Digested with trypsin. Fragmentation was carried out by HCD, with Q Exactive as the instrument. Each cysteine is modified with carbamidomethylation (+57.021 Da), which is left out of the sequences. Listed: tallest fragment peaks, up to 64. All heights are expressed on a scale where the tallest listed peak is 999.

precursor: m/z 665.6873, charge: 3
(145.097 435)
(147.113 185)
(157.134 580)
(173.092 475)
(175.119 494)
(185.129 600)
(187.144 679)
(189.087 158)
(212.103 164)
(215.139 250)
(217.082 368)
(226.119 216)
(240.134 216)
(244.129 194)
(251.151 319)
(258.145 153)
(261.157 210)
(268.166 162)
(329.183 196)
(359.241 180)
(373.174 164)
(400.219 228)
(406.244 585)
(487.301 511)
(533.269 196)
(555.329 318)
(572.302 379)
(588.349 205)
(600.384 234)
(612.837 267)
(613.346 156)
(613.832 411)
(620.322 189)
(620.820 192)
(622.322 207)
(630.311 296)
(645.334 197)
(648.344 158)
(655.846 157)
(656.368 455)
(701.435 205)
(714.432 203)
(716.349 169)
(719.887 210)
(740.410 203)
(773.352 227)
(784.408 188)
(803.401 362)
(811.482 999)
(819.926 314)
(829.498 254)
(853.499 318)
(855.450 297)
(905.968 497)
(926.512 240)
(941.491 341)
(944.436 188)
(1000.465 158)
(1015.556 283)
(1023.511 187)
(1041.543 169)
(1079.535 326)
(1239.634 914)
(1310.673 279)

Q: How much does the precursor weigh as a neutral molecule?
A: 1994.040 Da = 3 × (m/z − 1.00728).

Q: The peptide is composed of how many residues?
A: Residues: 19.

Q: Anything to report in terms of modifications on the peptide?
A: No, there is none to report.

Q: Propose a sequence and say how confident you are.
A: IATAAEKAPTDDPNIQALR
Match confidence: high

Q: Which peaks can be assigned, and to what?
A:
145.097,int AT-CO
157.134,a2+
173.092,int AT
175.119,y1+
185.129,b2+
189.087,int TD-CO
212.103,int PN
217.082,int TD
226.119,int ATA-H2O
240.134,int EK-H2O
244.129,int ATA
258.145,int EK
268.166,b3-H2O+
329.183,int AEK
359.241,y3+
373.174,int TAAE
400.219,int AAEK
406.244,y7++
487.301,y4+
600.384,y5+
620.322,y11++
620.820,y11++ 13C
655.846,y12++
714.432,y6+
719.887,y13++
784.408,y14++
811.482,y7+
819.926,y15++
855.450,y16++
905.968,y17++
926.512,y8+
941.491,y18++
1041.543,y9+
1239.634,y11+
1310.673,y12+

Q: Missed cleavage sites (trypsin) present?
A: The number of missed sites is 1: after K7.

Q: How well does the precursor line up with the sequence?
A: Theoretical m/z = 665.6884, thus error = -1.6 ppm.

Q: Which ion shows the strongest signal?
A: m/z 811.482, ion y7+, the last 7 residues (PNIQALR), charge 1+.